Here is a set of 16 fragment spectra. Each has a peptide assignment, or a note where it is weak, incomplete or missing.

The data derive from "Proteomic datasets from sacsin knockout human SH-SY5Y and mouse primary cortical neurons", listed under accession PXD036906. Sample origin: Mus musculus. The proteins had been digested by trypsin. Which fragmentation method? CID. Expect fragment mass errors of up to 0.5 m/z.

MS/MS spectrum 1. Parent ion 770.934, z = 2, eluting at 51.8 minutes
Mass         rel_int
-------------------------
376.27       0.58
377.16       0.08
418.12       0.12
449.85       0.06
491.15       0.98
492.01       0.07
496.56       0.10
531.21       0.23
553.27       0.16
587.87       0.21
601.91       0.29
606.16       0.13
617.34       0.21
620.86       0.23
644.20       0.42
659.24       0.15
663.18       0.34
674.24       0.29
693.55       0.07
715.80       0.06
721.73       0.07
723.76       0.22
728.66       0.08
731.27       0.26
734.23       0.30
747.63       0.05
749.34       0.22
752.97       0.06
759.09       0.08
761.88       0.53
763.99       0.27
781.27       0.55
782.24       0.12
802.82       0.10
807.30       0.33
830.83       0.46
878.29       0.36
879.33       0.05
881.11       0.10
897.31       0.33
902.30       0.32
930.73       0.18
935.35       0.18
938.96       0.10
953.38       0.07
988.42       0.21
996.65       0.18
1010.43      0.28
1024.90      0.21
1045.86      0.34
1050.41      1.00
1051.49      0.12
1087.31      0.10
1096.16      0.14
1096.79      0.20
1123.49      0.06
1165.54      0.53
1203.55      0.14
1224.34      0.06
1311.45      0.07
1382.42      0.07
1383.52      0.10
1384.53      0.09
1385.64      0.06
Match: [TMT6plex]-STILYAGN[Deamidated]DK[TMT6plex], probability 99%
Modified residues: a TMT 6/10/11-plex tag on the N-terminus, deamidation on N8 and a TMT 6/10/11-plex tag on K10 | Calculated mass: 1539.8550 Da | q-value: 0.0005 | Order not fixed by the main ion series: S1-T2
Labelled peaks: 1050.41 = b8+; 491.15 = y2+; 376.27 = y1+; 761.88 = p-H2O++; 1165.54 = b9+; 644.20 = b4+; 878.29 = b6+; 663.18 = y4+; 807.30 = b5+; 897.31 = y6+; 734.23 = y5+; 1010.43 = y7+; 531.21 = b3+; 935.35 = b7+; 553.27 = y8-H2O++; 606.16 = y3+; 1051.49 = b8+ 13C; 418.12 = b2+; 377.16 = y1+ 13C; 492.01 = y2+ 13C; 1123.49 = y8+

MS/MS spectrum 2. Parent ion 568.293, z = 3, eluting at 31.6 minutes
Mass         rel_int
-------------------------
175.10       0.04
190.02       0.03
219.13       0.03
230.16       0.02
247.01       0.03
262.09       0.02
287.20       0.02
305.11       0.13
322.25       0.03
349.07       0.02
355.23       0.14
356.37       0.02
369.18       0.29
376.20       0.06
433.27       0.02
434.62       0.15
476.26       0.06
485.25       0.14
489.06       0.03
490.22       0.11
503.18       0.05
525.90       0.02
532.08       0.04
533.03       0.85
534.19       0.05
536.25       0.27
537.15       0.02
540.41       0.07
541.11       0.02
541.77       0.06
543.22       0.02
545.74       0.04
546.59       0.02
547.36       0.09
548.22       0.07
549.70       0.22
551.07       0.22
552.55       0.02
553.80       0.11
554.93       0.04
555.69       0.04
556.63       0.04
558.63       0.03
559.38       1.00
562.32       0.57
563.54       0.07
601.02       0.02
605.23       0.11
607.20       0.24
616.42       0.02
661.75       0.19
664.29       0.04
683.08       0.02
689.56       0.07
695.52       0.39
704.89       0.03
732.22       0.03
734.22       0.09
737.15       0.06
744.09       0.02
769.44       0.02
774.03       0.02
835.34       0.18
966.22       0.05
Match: [TMT6plex]-LC[Carbamidomethyl]PHMTEDNK[TMT6plex], probability 99%
Modified residues: a TMT 6/10/11-plex tag on the N-terminus, carbamidomethylation on C2 and a TMT 6/10/11-plex tag on K10 | Calculated mass: 1701.8584 Da | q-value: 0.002 | Order not fixed by the main ion series: L1-C2, P3-H4
Labelled peaks: 562.32 = p-H2O+++; 369.18 = b4++; 607.20 = b8++; 549.70 = b7++; 835.34 = y5+; 434.62 = b5++; 485.25 = b6++ or b2-H2O+; 605.23 = y3+; 490.22 = y2+; 734.22 = y4+; 376.20 = y1+; 503.18 = b2+; 664.29 = b9++

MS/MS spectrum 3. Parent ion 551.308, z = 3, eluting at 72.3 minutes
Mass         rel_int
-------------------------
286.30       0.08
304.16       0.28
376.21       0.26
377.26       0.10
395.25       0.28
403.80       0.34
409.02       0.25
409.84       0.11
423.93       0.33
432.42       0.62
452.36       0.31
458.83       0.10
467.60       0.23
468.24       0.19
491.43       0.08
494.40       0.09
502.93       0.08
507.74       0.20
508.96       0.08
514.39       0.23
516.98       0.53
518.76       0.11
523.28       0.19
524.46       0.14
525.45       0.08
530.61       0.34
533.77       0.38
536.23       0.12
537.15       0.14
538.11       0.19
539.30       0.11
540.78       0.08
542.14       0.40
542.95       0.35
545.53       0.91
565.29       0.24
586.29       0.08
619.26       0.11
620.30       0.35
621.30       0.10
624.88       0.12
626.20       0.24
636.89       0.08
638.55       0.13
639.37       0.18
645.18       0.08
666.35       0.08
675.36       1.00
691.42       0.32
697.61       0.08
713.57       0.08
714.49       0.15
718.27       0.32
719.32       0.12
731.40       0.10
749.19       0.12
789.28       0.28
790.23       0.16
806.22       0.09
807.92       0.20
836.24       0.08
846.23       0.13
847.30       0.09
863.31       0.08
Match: [TMT6plex]-EFLVAGGE[Dehydrated]DFK[TMT6plex], probability 70%; else [TMT6plex]-EFLVAGGED[Dehydrated]FK[TMT6plex], probability 20%
Too few site-determining ions to place the modification firmly.
Labelled peaks (top candidate): 545.53 = p-H2O+++; 432.42 = y6++; 516.98 = y8++; 403.80 = y5++; 423.93 = b6++; 718.27 = b4+; 452.36 = b7++; 789.28 = b5+; 376.21 = y1+; 467.60 = y7++; 507.74 = b8++; 523.28 = y2+; 790.23 = b5+ 13C; 749.19 = y4+; 719.32 = b4+ 13C; 619.26 = b3+; 806.22 = y5+; 863.31 = y6+

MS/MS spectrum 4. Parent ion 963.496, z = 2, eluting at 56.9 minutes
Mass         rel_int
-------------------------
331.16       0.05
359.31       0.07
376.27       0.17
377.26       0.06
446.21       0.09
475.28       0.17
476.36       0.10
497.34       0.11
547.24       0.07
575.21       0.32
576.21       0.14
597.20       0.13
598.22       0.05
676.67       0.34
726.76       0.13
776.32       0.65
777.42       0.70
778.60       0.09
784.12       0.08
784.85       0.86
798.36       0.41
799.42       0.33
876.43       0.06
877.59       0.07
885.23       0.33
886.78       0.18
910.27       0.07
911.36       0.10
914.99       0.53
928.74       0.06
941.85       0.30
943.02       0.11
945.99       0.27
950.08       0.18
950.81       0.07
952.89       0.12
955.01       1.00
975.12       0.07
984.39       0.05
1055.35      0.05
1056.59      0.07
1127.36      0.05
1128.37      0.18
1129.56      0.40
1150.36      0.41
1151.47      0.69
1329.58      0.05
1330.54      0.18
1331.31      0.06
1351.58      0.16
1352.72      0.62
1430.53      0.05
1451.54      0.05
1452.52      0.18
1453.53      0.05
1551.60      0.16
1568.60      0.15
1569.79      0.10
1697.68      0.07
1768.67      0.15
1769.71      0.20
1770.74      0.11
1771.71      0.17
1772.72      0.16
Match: [TMT6plex]-ESEPQAAADATEVK[TMT6plex] plus a sodium ion in place of a proton (+21.982 Da), site not determined, probability 90%
Labelled peaks: 784.85 = y13++; 776.32 = y5+; 1150.36 = b9+; 676.67 = y11++; 575.21 = b3+; 376.27 = y1+; 475.28 = y2+; 1351.58 = y11+; 576.21 = b3+ 13C; 446.21 = b2+; 547.24 = a3+; 377.26 = y1+ 13C; 331.16 = a1+; 1451.54 = b12+; 1055.35 = y8+; 984.39 = y7+

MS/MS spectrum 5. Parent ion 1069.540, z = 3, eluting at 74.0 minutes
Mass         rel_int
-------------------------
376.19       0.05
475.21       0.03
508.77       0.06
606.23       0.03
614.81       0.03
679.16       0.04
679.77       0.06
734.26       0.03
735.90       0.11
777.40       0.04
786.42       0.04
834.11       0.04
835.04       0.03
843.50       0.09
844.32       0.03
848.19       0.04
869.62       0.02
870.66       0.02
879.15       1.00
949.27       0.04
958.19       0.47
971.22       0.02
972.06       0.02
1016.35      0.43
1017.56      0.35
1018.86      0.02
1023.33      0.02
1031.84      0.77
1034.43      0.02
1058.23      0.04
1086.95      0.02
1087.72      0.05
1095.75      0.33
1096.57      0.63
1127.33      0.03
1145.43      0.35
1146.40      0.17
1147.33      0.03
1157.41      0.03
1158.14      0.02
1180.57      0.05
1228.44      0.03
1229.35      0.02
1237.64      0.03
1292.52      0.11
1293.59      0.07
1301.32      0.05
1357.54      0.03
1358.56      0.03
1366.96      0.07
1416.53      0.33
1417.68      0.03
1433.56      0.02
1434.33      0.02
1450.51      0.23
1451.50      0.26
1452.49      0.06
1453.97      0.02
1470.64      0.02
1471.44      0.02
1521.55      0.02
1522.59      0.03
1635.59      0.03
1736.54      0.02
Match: none found

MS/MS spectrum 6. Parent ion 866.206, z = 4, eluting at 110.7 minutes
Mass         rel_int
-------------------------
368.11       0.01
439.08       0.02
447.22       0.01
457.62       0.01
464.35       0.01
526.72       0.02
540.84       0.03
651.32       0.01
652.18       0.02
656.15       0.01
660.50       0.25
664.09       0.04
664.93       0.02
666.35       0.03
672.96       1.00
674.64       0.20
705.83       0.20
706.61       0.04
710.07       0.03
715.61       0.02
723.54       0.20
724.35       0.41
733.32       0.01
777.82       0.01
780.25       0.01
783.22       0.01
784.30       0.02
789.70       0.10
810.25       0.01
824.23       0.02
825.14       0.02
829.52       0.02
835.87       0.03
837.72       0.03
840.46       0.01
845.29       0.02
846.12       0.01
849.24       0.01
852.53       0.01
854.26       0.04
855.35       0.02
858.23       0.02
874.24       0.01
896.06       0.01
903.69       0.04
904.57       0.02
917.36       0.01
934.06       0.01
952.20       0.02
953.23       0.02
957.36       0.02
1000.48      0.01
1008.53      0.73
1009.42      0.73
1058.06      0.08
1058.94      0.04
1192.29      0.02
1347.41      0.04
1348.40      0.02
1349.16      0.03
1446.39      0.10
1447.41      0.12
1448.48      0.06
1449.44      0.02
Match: [TMT6plex]-YASIC[Carbamidomethyl]QQN[Ammonia-loss]GIVPIVEPEILPDGDHDLK[TMT6plex], probability 30%; else [TMT6plex]-YASIC[Carbamidomethyl]QQ[Ammonia-loss]NGIVPIVEPEILPDGDHDLK[TMT6plex], probability 5%
Too few site-determining ions to place the modification firmly.
Labelled peaks (top candidate): 672.96 = y16+++; 1008.53 = y16++; 674.64 = b10++; 705.83 = y17+++; 723.54 = b11++; 1447.41 = y24-H2O++ or y24-NH3++; 789.70 = y12++; 1446.39 = b11+; 1058.06 = y17++; 1347.41 = b10+; 854.26 = y13++; 664.09 = b4+; 1348.40 = b10+ 13C; 952.20 = b6+; 953.23 = b6+ 13C

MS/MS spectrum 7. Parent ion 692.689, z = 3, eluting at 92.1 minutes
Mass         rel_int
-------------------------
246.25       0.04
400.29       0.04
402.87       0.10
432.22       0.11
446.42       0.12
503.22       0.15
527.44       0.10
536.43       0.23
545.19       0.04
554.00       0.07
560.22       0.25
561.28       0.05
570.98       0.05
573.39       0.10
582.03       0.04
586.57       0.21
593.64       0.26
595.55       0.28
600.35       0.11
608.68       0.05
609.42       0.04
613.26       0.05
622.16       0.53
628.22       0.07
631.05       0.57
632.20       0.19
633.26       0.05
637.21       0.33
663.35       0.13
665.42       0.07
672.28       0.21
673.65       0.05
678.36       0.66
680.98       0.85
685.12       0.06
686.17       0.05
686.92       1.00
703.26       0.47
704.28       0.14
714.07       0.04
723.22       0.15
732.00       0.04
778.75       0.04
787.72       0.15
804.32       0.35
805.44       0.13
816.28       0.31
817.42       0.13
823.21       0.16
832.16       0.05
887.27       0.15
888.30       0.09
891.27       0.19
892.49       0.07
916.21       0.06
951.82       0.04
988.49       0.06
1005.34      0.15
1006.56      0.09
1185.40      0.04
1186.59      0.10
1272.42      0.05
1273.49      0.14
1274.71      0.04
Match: [TMT6plex]-AVC[Carbamidomethyl]MLSNT[Dehydrated]TAIAEAWAR, probability 60%; else [TMT6plex]-AVC[Carbamidomethyl]MLSNTT[Dehydrated]AIAEAWAR, probability 30%
Too few site-determining ions to place the modification firmly.
Labelled peaks (top candidate): 686.92 = p-H2O+++; 678.36 = b11-H2O++; 631.05 = b10++; 703.26 = y6+; 804.32 = b5+; 637.21 = y12++; 816.28 = y7+; 595.55 = b9++; 593.64 = y11++; 560.22 = b3+; 536.43 = y10++; 891.27 = b6+; 823.21 = b14++; 887.27 = y8+; 1005.34 = b7+; 723.22 = b12++; 503.22 = y4+; 787.72 = b13++; 704.28 = y6+ 13C; 805.44 = b5+ 13C; 817.42 = y7+ 13C; 446.42 = b6++; 432.22 = y3+; 402.87 = b5++; 988.49 = y9+; 561.28 = b3+ 13C; 1272.42 = y12+; 400.29 = b2+; 1185.40 = y11+; 246.25 = y2+

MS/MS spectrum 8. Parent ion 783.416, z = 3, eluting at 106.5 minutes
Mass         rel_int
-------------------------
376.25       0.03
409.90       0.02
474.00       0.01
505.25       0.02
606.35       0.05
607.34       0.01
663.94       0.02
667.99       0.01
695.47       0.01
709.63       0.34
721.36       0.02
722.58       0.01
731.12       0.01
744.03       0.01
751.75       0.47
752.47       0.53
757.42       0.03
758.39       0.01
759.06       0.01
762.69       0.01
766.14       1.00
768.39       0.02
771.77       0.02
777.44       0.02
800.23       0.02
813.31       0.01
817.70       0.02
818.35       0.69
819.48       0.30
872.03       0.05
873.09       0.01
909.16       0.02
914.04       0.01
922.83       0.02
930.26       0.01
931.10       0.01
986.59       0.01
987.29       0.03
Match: [TMT6plex]-LFTFHADIC[Carbamidomethyl]T[Dehydrated]LPDTEK[TMT6plex], probability 55%; else [TMT6plex]-LFTFHAD[Dehydrated]IC[Carbamidomethyl]TLPDTEK[TMT6plex], probability 20%; else [TMT6plex]-LFT[Dehydrated]FHADIC[Carbamidomethyl]TLPDTEK[TMT6plex], probability 10%
Too few site-determining ions to place the modification firmly.
Labelled peaks (top candidate): 766.14 = b11++; 818.35 = y5+; 709.63 = b10++; 819.48 = y5+ 13C; 606.35 = y3+; 872.03 = b13++; 376.25 = y1+; 505.25 = y2+; 409.90 = y5++; 777.44 = p-H2O+++; 721.36 = y4+; 607.34 = y3+ 13C

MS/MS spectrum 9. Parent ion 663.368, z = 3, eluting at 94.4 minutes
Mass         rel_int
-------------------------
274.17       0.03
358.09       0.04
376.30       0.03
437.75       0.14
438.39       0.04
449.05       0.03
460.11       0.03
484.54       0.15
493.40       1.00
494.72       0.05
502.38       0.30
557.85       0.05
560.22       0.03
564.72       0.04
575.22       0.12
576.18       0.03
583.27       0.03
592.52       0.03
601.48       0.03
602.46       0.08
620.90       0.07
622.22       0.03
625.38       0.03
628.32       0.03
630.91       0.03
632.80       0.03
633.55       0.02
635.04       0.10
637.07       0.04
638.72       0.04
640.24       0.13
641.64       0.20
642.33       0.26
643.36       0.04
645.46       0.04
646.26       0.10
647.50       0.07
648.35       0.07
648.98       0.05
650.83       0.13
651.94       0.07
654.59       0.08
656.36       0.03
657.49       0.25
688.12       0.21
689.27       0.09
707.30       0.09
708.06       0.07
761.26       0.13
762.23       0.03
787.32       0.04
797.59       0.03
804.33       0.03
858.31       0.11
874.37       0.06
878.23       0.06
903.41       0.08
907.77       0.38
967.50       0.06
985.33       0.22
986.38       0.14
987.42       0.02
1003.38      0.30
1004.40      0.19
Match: [TMT6plex]-AVFVDLEPTVIDE[Carbamidomethyl]VR, probability 50%; else [TMT6plex]-AVFVDLEPTVID[Carbamidomethyl]EVR, probability 25%
Too few site-determining ions to place the modification firmly.
Labelled peaks (top candidate): 493.40 = y8++; 907.77 = b14++; 502.38 = b7++; 1003.38 = b7+; 657.49 = p-H2O+++; 985.33 = y8+; 688.12 = y5+; 641.64 = b10-H2O++; 1004.40 = b7+ 13C; 437.75 = b6++; 986.38 = y8+ 13C; 650.83 = b10++; 761.26 = b5+; 575.22 = y4+; 858.31 = b13++; 646.26 = b4+; 689.27 = y5+ 13C; 707.30 = b11++; 874.37 = b6+; 787.32 = y6+; 762.23 = b5+ 13C; 628.32 = b4-H2O+; 460.11 = y3+; 576.18 = y4+ 13C

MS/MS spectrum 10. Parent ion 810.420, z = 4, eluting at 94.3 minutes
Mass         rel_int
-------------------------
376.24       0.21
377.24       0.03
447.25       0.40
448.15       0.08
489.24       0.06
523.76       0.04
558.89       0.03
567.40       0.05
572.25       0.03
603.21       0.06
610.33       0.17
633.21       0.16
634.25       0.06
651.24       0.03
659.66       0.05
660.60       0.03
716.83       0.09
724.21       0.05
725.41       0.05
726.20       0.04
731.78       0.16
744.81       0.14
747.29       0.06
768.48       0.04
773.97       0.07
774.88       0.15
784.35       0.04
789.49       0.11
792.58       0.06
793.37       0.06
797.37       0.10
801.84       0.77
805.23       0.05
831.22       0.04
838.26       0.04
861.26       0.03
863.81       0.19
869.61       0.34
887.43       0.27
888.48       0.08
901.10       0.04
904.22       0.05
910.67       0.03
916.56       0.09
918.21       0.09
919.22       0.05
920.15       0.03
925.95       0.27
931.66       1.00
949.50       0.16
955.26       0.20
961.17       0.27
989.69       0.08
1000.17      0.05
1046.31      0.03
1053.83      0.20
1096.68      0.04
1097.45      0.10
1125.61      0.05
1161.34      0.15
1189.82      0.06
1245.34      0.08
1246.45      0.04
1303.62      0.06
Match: [TMT6plex]-SGPFGQIFRPD[Dehydrated]NFVFGQSGAGNNWAK[TMT6plex], probability 70%; else [TMT6plex]-S[Dehydrated]GPFGQIFRPDNFVFGQSGAGNNWAK[TMT6plex], probability 5%
Too few site-determining ions to place the modification firmly.
Labelled peaks (top candidate): 447.25 = y2+; 887.43 = b14++; 961.17 = b15++; 376.24 = y1+; 1053.83 = b17++; 610.33 = b9++; 633.21 = y3+; 1161.34 = b20++; 1097.45 = b18++; 916.56 = b7+; 918.21 = y6+; 448.15 = y2+ 13C; 634.25 = y3+ 13C; 747.29 = y4+; 1189.82 = b21++; 1303.62 = b23++; 567.40 = y9++; 1125.61 = b19++; 919.22 = y6+ 13C; 377.24 = y1+ 13C

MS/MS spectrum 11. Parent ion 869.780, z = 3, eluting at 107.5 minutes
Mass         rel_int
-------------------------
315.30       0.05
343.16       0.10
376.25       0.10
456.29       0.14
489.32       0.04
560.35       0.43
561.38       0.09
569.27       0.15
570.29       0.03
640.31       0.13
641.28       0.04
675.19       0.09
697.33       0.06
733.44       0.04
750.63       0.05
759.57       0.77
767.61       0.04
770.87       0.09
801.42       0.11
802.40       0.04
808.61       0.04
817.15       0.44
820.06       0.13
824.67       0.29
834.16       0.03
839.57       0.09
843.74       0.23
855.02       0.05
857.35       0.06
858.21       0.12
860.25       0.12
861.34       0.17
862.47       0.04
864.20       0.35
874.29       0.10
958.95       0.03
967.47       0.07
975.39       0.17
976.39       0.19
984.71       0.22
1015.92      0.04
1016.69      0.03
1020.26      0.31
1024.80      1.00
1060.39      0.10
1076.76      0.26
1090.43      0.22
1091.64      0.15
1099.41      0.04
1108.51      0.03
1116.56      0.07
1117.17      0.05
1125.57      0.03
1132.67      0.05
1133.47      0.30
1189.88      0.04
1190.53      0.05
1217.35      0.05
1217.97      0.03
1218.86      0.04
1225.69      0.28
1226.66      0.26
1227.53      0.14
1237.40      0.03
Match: unidentified

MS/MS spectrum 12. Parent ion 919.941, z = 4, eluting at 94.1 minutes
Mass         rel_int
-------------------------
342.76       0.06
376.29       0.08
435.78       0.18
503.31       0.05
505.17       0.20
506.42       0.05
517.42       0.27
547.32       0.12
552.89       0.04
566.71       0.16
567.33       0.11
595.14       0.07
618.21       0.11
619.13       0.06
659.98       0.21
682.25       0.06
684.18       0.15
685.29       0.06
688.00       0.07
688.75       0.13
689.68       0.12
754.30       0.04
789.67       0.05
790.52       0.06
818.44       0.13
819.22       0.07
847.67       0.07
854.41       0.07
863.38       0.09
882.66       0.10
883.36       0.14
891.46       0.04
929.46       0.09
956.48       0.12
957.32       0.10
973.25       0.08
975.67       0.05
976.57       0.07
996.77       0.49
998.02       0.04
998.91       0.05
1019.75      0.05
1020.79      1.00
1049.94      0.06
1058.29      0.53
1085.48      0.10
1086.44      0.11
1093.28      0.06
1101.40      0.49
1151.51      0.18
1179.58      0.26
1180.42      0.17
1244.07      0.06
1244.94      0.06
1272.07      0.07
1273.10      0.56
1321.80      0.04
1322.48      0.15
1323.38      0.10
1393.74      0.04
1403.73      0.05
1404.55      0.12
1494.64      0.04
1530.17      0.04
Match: unassigned

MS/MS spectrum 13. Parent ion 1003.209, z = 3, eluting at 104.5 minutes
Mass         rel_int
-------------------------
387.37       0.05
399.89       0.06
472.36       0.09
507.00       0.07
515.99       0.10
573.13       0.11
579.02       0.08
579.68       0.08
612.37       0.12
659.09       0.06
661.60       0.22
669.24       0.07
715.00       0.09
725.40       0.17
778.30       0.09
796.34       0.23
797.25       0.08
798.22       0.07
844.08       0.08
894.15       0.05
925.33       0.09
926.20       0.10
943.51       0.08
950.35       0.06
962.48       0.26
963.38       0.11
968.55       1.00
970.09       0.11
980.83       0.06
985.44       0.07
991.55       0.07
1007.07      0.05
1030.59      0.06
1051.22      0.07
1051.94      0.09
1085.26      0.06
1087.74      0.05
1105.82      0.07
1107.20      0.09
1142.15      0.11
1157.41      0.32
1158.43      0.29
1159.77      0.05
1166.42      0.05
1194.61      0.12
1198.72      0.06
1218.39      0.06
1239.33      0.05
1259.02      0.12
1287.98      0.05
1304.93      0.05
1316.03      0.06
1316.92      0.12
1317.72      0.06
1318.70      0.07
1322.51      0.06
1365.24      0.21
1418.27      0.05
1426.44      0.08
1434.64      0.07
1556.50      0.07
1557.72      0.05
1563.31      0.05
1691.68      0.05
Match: [TMT6plex]-GLVLIAFSQYLQQC[Carbamidomethyl]PFDEH[Carbamidomethyl]VK[TMT6plex], probability 70%
Labelled peaks: 1157.41 = y7+; 796.34 = b6+; 661.60 = b10++; 725.40 = b5+; 1316.92 = b20++; 612.37 = b4+; 1142.15 = y16++; 926.20 = b14++; 472.36 = b7++; 778.30 = b6-H2O+ or y10-H2O++; 925.33 = y12++ or b7-H2O+; 579.68 = b9++ or y7++; 844.08 = y11++; 943.51 = b7+; 797.25 = b6+ 13C; 669.24 = y3+; 1434.64 = b11+; 1198.72 = y17++; 1030.59 = b8+

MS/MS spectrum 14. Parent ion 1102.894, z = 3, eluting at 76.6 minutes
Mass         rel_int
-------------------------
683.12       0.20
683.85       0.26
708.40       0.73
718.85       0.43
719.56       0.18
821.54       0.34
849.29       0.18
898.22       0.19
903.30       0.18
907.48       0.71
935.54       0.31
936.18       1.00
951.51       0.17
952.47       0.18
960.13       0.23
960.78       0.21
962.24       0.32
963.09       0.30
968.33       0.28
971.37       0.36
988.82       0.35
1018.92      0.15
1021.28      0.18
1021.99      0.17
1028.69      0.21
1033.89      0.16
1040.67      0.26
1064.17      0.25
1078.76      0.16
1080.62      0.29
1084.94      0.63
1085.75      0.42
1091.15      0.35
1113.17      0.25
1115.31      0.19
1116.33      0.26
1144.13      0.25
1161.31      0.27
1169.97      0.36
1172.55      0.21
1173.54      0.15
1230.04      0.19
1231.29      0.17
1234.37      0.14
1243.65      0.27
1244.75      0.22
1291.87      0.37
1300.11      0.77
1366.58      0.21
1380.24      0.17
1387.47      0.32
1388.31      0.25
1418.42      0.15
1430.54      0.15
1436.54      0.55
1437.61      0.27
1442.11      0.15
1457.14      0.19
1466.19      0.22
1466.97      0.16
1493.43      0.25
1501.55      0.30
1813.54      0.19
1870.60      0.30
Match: [TMT6plex]-H[Carbamidomethyl]TGPGILSMANAGPNTNGSQFFIC[Carbamidomethyl]TAK[TMT6plex], probability 70%; else [TMT6plex]-HTGPGILSM[Carbamidomethyl]ANAGPNTNGSQFFIC[Carbamidomethyl]TAK[TMT6plex], probability 10%
Too few site-determining ions to place the modification firmly.
Labelled peaks (top candidate): 936.18 = y15++; 1300.11 = b23++; 708.40 = y4+; 907.48 = y14++; 1436.54 = b12+; 718.85 = b12++; 971.37 = y16++; 1169.97 = b21++; 988.82 = b18++; 821.54 = y5+; 962.24 = b7+; 1387.47 = y10+; 1501.55 = y11+; 1870.60 = y15+; 968.33 = y6+; 1437.61 = b12+ 13C; 1243.65 = b22++ or y8+; 1493.43 = b13+; 1064.17 = y18++; 1388.31 = y10+ 13C; 960.13 = b17++; 1466.19 = b26++; 1028.69 = y17++; 683.12 = b11++; 1230.04 = y21++; 1115.31 = y7+; 1457.14 = b26-H2O++; 1813.54 = y14+; 849.29 = b6+; 903.30 = b16++; 1380.24 = b24++; 1430.54 = b25++; 1442.11 = y26++; 1234.37 = b22-H2O++ or b10-NH3+

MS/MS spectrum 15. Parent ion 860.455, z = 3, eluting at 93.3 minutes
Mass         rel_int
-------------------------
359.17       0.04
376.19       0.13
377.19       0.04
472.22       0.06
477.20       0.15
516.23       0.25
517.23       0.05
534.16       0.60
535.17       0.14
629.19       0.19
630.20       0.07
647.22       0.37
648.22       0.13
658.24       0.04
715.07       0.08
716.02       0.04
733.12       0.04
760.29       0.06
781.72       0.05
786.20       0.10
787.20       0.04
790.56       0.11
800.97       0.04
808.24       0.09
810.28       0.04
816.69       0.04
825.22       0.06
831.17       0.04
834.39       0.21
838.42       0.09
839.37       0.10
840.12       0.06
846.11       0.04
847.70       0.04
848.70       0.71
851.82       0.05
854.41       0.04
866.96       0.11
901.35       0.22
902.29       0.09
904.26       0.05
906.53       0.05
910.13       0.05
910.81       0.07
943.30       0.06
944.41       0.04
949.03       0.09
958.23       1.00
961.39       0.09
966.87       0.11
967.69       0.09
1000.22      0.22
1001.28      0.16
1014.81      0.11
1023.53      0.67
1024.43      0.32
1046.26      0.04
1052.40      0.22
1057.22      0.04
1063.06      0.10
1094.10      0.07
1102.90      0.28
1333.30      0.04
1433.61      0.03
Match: [TMT6plex]-EIGWADVGGW[Dioxidation]TGQGGSILGTK[TMT6plex], probability 85%
Modified residues: a TMT 6/10/11-plex tag on the N-terminus, dioxidation on W10 and a TMT 6/10/11-plex tag on K21 | Calculated mass: 2578.3433 Da | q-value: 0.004 | Order not fixed by the main ion series: E1-I2, G3-W4, W10-T11, G12-Q13
Labelled peaks: 958.23 = b17-H2O++; 1023.53 = b18++; 534.16 = y3+; 647.22 = y4+; 516.23 = y3-H2O+; 1000.22 = b7+; 1052.40 = b19++; 901.35 = b6+; 629.19 = y4-H2O+; 1001.28 = b7+ 13C; 477.20 = y2+; 535.17 = y3+ 13C; 648.22 = y4+ 13C; 376.19 = y1+; 866.96 = b15++; 790.56 = y14++; 966.87 = b17++; 786.20 = b5+; 838.42 = b14++; 902.29 = b6+ 13C; 961.39 = y8+; 715.07 = b4+; 760.29 = y5+; 472.22 = b2+; 904.26 = y7+; 716.02 = b4+ 13C; 787.20 = b5+ 13C; 733.12 = y12++; 377.19 = y1+ 13C; 1057.22 = b8+; 854.41 = p-H2O+++; 1433.61 = b11+

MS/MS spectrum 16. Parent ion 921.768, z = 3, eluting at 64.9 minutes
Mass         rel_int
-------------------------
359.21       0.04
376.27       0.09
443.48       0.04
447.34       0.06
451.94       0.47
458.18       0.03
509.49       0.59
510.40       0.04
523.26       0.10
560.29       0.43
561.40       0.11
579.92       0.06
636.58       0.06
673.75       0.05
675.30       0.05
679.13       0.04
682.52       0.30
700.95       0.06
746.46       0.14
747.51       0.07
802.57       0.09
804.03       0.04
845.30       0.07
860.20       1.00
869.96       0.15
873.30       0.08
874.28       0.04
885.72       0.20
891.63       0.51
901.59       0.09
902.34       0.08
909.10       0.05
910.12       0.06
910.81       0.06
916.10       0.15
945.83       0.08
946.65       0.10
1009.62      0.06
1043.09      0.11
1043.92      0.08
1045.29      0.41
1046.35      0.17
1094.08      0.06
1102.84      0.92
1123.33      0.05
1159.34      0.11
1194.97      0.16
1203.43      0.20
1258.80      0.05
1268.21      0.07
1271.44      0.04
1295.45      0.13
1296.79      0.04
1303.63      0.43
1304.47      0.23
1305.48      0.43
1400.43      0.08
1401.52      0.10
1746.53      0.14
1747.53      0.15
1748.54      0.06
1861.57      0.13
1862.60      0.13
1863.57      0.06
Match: [TMT6plex]-EC[Carbamidomethyl]C[Carbamidomethyl]H[Carbamidomethyl]GDLLEC[Carbamidomethyl]ADDRADLAK[TMT6plex], probability 70%
Labelled peaks: 860.20 = y13++; 1102.84 = b16++; 509.49 = y7++; 451.94 = y6++; 560.29 = y3+; 1045.29 = b6+; 682.52 = y10++; 1203.43 = y9+ or y18++; 1046.35 = b6+ 13C; 1194.97 = b18++; 916.10 = p-H2O+++; 1747.53 = b12+ 13C; 1746.53 = b12+; 746.46 = y5+; 1861.57 = b13+; 1862.60 = b13+ 13C; 1159.34 = b17++; 561.40 = y3+ 13C; 1043.09 = y16++; 523.26 = b6++; 802.57 = y18+++; 376.27 = y1+; 1400.43 = b9+; 873.30 = b4+; 945.83 = y15++; 747.51 = y5+ 13C; 845.30 = a4+; 1009.62 = b14++; 700.95 = b9++; 447.34 = y2+; 579.92 = b7++; 675.30 = y4+; 679.13 = b3+; 874.28 = b4+ 13C; 1271.44 = b8+